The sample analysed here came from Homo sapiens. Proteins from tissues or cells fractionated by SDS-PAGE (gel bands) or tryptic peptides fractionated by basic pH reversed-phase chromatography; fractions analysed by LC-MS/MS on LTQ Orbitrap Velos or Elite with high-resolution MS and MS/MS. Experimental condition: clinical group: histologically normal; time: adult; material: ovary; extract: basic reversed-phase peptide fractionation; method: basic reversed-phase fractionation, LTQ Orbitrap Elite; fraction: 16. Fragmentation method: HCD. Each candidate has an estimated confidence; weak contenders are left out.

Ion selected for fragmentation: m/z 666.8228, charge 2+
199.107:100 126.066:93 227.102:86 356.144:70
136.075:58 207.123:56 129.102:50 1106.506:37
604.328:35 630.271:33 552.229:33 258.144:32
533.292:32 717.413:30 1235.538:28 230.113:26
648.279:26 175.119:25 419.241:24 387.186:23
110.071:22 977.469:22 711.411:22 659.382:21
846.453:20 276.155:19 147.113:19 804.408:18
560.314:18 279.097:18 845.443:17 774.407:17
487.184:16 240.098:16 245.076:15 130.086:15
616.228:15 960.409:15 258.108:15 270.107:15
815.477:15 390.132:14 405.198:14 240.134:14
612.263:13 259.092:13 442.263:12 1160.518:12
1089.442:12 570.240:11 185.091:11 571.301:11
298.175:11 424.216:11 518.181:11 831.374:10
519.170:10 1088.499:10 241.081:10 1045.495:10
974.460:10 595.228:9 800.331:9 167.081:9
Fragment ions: y1 +K 147.113, y2 +E 276.155, y3 +E 405.198, y4 +K 533.292, y5 +A 604.328, y6 +L 717.413, y7 +E 846.453, b2 +PE 227.102, b3 +E 356.144, b4 +M 487.184, b5 +E 616.228, y1-H2O 129.102, y1-NH3 130.086, y2-H2O 258.144, y3-H2O 387.186, a2 199.107, internal EEM 390.132, internal ELAK 442.263
Candidate: PEEMELAKEEK, confident
Elemental formula: C56H93N13O22S
Source protein: Dihydropyrimidine dehydrogenase [NADP(+)] (DPYD, Q12882)
Taxon: Homo sapiens
Precursor neutral mass: 1331.631 Da
Residues the ladder does not order: P1-E2